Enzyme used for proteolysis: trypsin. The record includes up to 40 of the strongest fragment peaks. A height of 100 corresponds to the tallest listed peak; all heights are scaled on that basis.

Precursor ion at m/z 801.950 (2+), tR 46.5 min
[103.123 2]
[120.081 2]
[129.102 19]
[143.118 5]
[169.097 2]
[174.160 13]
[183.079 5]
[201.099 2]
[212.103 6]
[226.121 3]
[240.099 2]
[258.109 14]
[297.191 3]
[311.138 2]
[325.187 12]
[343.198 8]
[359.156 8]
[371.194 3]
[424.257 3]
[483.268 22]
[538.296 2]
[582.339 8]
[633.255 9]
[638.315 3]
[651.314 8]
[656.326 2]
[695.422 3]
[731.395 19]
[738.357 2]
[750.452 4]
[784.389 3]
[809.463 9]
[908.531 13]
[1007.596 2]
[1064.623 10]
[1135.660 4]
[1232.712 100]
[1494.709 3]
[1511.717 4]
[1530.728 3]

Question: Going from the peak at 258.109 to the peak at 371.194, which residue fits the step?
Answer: The distance between the peaks is 113.085, which fits the residue mass of leucine or isoleucine (L/I), 113.084.

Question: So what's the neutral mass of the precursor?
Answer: Evaluating 2 × (m/z − 1.00728) gives 1601.885 Da.

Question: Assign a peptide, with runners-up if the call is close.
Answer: EAGIPAGVVNIVPGPGR (confident)

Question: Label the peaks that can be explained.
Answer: 169.097 (int. PA); 183.079 (b2-H2O); 212.103 (int. GPG); 240.099 (b3-H2O); 258.109 (b3); 325.187 (int. PAGV); 343.198 (a4); 371.194 (b4); 424.257 (int. NIVP); 483.268 (y5); 538.296 (int. PAGVVN); 582.339 (y6); 695.422 (y7); 809.463 (y8); 908.531 (y9); 1007.596 (y10); 1064.623 (y11); 1135.660 (y12); 1232.712 (y13)

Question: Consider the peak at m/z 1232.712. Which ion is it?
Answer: The peak at m/z 1232.712 comes from y13, that is, the last 13 residues (PAGVVNIVPGPGR), charge 1+.

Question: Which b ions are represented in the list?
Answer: b3 and b4.

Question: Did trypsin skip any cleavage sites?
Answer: No site was missed.